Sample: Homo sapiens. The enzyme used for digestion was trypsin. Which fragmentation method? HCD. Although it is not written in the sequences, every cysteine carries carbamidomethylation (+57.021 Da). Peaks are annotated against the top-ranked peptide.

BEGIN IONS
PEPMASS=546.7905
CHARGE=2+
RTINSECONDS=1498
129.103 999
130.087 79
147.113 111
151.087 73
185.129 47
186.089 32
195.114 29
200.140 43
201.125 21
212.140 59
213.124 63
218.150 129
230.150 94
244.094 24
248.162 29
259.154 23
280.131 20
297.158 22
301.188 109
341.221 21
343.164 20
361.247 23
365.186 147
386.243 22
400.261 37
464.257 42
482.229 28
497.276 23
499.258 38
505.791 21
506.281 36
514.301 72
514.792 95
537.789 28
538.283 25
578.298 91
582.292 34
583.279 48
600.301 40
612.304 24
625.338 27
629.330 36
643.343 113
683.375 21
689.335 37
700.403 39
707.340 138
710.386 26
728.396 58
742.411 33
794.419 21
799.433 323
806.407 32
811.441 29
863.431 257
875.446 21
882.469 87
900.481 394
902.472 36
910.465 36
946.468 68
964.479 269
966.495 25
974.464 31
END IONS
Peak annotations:
129.103,y1-H2O
130.087,y1-NH3
147.113,y1
200.140,y2-H2O
201.125,y2-NH3
212.140,b2-H2O
213.124,b2-NH3
218.150,y2
230.150,b2
301.188,y3-CH4SO
343.164,int(VEN)
365.186,y3
386.243,b4
464.257,y4
497.276,b5-H2O
514.301,y5-CH4SO
514.792,prec-CH4SO++
537.789,prec-H2O++
578.298,y5
612.304,b6-NH3
629.330,b6
643.343,y6-CH4SO
689.335,y6-H2O
700.403,a7
707.340,y6
710.386,b7-H2O
728.396,b7
742.411,y7-CH4SO
799.433,y8-CH4SO
806.407,y7
863.431,y8
882.469,b9-CH4SO
900.481,y9-CH4SO
946.468,b9
964.479,y9
Candidate: KTGVENVM[+15.9949]AK
Reliability: 0.99
Modifications: oxidation on M8 | Elemental formula: C45H81N13O16S | Calculated mass: 1091.5645 Da | Precursor mass error: +1.8 ppm | Source protein: Interleukin-1 receptor-associated kinase-like 2 (IRAK2, O43187) | Location: 443-452 | Species: Homo sapiens